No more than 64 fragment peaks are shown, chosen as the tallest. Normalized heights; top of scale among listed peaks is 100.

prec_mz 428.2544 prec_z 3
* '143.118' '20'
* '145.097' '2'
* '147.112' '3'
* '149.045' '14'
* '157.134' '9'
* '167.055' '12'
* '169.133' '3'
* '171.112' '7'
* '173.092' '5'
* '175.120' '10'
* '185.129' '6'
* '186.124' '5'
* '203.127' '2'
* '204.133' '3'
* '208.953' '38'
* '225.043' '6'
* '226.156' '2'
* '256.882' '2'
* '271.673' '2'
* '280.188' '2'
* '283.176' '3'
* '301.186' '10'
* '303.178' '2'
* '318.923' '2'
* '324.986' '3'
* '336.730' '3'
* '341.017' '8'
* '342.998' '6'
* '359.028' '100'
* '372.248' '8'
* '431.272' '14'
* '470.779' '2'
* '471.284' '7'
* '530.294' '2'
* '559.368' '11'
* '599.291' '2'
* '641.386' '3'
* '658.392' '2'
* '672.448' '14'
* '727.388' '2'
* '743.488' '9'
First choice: AVATPGKKGATPGK - 90%
Theoretical neutral mass: 1281.7405 Da; Matched intensity: 16%; Precursor neutral mass: 1281.741 Da; Order taken from the database: A1-V2, A3-T4, P5-K7, G9-T11
Fragment assignments: a(2) (143.118); y(3) (301.186); b(2) (171.112); y(2)-H2O (186.124); y(2) (204.133); y(3)-H2O (283.176); y(1) (147.112); y(6) (530.294); y(7) (658.392); y(10)++ (470.779)

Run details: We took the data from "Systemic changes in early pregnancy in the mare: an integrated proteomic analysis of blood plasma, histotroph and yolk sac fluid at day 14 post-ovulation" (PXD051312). Material from Equus caballus was analysed. Protein cleavage by trypsin. Fragmentation method: HCD.